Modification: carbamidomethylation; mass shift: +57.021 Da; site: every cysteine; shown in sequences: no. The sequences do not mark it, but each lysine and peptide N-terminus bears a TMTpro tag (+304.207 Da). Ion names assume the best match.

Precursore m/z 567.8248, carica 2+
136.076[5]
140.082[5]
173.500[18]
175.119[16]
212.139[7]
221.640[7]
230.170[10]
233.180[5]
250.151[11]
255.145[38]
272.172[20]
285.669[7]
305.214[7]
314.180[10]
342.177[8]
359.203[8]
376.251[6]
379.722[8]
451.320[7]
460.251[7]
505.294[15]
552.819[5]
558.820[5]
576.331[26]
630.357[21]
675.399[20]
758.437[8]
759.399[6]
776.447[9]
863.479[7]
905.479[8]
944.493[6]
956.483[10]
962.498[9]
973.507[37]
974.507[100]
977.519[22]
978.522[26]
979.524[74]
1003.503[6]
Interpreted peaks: {"175.12": "y1", "272.17": "y2", "359.20": "y3", "630.36": "y6", "759.40": "y7", "376.25": "b1", "505.29": "b2", "576.33": "b3", "776.45": "b5", "863.48": "b6", "255.15": "y2-NH3", "342.18": "y3-NH3", "758.44": "b5-H2O", "558.82": "precursor-H2O²⁺", "305.21": "tag ion"}
Best hit: AEATVSPR - 0.90; or AEAVTSPR - 0.10
Two adjacent residues could be the other way round.
PTMs: only the fixed ones
Cleavages seen: 6 of 7
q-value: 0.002
Taxon: Rattus norvegicus
Order not fixed by the main ion series: T4-V5

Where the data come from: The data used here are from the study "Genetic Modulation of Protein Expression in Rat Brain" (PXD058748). The specimen is from Rattus norvegicus. The proteins had been digested by trypsin. The mass spectrometer used was Orbitrap Fusion, with HCD as the fragmentation method.